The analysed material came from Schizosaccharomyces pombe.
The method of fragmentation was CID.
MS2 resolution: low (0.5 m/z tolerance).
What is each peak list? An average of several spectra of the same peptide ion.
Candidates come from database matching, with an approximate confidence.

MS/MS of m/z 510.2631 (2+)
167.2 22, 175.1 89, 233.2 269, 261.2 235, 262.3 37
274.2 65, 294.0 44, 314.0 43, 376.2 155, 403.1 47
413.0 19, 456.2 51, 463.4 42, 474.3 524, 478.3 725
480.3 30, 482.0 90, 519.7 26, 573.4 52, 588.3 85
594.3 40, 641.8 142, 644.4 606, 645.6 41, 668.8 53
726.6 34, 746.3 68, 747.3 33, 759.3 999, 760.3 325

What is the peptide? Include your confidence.
M(ox)LDGLEAVR [99%]

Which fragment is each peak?
175.1 [y1]; 274.2 [y2]; 474.3 [y4]; 644.4 [y6]; 759.3 [y7]; 261.2 [b2]; 376.2 [b3]; 746.3 [b7]; 456.2 [y4-H2O]; 233.2 [a2]; 645.6 [y6 13C]; 747.3 [b7 13C]; 760.3 [y7 13C]

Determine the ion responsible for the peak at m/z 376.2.
The identity of the m/z 376.2 peak is b3: the first 3 residues (MLD), charge 1+.

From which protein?
Probable argininosuccinate lyase (argx, P50514), residues 62 to 70.

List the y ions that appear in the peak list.
y1, y2, y4, y6 and y7.

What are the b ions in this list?
b2, b3 and b7.